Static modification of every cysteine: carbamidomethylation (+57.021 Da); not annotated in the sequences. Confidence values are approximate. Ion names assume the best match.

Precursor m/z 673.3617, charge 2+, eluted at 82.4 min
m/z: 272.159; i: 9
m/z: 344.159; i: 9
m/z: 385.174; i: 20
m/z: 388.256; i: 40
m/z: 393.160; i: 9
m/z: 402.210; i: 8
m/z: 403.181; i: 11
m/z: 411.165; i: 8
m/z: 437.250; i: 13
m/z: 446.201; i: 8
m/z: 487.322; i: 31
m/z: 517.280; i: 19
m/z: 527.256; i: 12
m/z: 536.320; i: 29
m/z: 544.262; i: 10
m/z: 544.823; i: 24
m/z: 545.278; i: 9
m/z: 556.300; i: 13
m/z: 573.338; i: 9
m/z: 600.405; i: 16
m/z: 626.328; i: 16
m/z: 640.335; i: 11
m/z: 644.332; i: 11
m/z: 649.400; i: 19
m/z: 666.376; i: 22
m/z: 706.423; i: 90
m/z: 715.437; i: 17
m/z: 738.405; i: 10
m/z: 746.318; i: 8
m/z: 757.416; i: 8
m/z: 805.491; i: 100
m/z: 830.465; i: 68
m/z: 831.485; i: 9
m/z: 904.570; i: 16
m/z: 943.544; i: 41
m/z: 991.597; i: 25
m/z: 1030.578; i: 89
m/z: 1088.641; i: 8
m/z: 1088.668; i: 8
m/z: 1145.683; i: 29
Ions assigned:
388.256,y3
487.322,y4
600.405,y5
715.437,y6
830.465,y7
943.544,y8
1030.578,y9
403.181,b4
746.318,b7
385.174,b4-H2O
Assignment: DSLSLDDIVLQK
Chance of being right: 99%
Close rivals: none
Modifications: none
Theoretical neutral mass: 1344.7137 Da
Error: -3.6 ppm
Bond coverage: 7 of 11
Measured neutral mass: 1344.709 Da

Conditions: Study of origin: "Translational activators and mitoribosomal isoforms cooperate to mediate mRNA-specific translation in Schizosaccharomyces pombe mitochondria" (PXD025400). Species: Schizosaccharomyces pombe 927. Sample conditions: material: mitochondria; extract: anti-cMyc immunoprecipitate. The protease here was trypsin. The experiment used timsTOF Pro as its mass spectrometer.